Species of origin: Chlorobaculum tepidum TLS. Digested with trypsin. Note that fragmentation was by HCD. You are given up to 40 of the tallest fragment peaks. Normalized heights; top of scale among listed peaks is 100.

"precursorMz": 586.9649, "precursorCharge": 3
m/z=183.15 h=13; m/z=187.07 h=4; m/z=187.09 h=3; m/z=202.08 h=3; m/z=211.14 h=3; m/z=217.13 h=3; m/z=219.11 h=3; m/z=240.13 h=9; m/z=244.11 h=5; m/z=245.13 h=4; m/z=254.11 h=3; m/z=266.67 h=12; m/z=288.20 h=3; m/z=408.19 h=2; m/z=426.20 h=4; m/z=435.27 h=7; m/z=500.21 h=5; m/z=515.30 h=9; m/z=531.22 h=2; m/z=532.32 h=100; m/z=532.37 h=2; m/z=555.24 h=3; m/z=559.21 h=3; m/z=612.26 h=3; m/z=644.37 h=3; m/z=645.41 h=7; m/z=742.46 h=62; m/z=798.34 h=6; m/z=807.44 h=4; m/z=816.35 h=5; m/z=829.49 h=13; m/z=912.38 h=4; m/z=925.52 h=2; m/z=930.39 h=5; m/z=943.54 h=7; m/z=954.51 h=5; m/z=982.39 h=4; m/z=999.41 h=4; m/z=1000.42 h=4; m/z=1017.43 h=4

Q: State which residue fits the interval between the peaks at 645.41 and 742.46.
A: The spacing comes out at 97.05. That corresponds to proline (P), residue mass 97.05.

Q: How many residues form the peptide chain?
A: It contains 15 residues.

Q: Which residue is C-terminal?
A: Residue: arginine (R).

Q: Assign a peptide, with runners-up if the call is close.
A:
- EKGEEGWNSPIPFLR, near certain

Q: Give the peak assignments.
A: 183.15 int PI-CO; 187.07 int GE; 202.08 int NS; 211.14 int PI; 217.13 int PF-CO; 240.13 b2-H2O; 244.11 int GW; 245.13 int PF; 266.67 y4^2; 288.20 y2; 426.20 b4-H2O; 435.27 y3; 500.21 b9-H2O^2; 515.30 y4-NH3; 532.32 y4; 555.24 b5-H2O; 612.26 b6-H2O; 645.41 y5; 742.46 y6; 798.34 b7-H2O; 816.35 b7; 829.49 y7; 912.38 b8-H2O; 925.52 y8-H2O; 930.39 b8; 943.54 y8; 999.41 b9-H2O; 1000.42 b9-H2O 13C; 1017.43 b9

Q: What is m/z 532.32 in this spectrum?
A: The signal at m/z 532.32 corresponds to y4, namely the last 4 residues (PFLR), charge 1+.

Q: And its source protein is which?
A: Iron-sulfur cluster-binding protein, gltD family (CT2247, Q8KAB6), residues 356 to 370 (shared; other genes: 1).